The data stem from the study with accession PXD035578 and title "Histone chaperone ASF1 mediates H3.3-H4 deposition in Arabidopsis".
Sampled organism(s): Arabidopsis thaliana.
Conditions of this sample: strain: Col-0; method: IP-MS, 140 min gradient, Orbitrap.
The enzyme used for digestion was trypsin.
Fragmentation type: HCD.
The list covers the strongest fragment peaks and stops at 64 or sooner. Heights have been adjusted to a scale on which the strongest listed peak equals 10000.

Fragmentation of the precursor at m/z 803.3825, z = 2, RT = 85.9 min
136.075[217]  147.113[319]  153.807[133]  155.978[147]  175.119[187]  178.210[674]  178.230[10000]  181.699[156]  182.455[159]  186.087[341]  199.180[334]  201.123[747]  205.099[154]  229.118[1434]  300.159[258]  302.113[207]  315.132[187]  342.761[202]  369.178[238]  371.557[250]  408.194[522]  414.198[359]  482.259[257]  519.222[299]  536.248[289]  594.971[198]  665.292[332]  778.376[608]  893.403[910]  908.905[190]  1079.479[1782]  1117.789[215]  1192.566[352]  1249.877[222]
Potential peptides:
  VEANIWDLEQC[+57.0215]TK 0.99
Calculated monoisotopic mass: 1604.7505 Da
Intensity explained: 37%
Bond coverage: 10 of 12
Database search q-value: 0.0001
Residues the ladder does not order: V1-E2, C11-T12
Fragment matches: 1079.479: y8, 229.118: b2, 893.403: y7, 201.123: a2, 778.376: y6, 408.194: y3, 414.198: b4, 1192.566: y9, 665.292: y5, 147.113: y1, 519.222: y4-NH3, 536.248: y4, 300.159: b3, 315.132: EAN internal